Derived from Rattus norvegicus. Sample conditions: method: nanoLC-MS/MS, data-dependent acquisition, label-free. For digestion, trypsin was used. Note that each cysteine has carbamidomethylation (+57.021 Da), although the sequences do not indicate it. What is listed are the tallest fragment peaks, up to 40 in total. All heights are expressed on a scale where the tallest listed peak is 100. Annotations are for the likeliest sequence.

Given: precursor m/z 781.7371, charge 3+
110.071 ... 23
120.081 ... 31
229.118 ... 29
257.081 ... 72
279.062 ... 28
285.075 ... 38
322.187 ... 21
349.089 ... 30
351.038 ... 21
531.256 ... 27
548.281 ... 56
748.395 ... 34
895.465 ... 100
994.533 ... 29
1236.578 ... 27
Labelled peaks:
imm(H): 110.071
imm(F): 120.081
b2: 229.118
y2: 322.187
y4-17: 531.256
y4: 548.281
y6: 748.395
y7: 895.465
y8: 994.533
b11: 1236.578
Leading candidate: VELQHIATDDNLVFTVPEFR
How sure: 90%
Modified residues: none; Chemical formula: C106H163N27O33; Mass error: -0.5 ppm; Observed mass: 2342.189 Da; Residues the ladder does not order: V1-E2, L3-N11, T15-V16, P17-E18, F19-R20